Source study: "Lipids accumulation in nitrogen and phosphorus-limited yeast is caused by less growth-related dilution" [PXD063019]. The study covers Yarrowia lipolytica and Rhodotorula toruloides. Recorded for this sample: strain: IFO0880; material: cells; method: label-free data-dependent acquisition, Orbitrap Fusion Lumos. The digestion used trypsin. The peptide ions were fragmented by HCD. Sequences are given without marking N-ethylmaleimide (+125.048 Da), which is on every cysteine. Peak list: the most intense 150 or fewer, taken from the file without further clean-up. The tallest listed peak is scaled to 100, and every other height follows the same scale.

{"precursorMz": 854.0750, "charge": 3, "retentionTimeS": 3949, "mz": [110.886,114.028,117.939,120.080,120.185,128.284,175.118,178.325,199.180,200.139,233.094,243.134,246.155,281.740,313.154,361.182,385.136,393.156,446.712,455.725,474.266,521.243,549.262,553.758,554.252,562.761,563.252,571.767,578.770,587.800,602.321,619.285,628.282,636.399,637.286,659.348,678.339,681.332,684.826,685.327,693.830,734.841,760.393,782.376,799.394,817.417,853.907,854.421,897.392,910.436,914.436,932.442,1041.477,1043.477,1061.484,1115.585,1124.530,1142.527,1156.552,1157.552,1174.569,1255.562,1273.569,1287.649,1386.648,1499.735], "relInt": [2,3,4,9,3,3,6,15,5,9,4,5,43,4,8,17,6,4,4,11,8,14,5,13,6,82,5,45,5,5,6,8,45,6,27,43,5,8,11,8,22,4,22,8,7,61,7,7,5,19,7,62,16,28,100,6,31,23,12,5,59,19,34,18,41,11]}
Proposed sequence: NISHTQTQMTMLIEDGTGQIDAR
Assignment confidence: firm, 99%
Calculated mass: 2559.2057 Da; Backbone bonds with an ion: 17 of 22; Measured neutral mass: 2559.203 Da; Order taken from the database: N1-Q6
Labelled peaks:
y(1)	175.118
y(2)	246.155
y(3)	361.182
y(4)	474.266
y(5)	602.321
y(6)	659.348
y(7)	760.393
y(8)	817.417
y(9)	932.442
y(10)	1061.484
y(11)	1174.569
y(12)	1287.649
b(6)	681.332
b(7)	782.376
b(8)	910.436
b(8)^2+	455.725
b(9)	1041.477
b(9)^2+	521.243
b(10)	1142.527
b(10)^2+	571.767
b(11)	1273.569
b(11)^2+	637.286
b(12)	1386.648
b(12)^2+	693.830
b(13)	1499.735
y(9)-H2O	914.436
y(10)-H2O	1043.477
y(11)-H2O	1156.552
b(8)-H2O^2+	446.712
b(10)-H2O^2+	562.761
b(10)-NH3^2+	563.252
b(11)-H2O	1255.562
b(11)-H2O^2+	628.282
b(12)-H2O^2+	684.826
a(2)	200.139
int(MT)	233.094
int(IE)	243.134
b(12)-H2O^2+ iso1	685.327
y(11)-H2O iso1	1157.552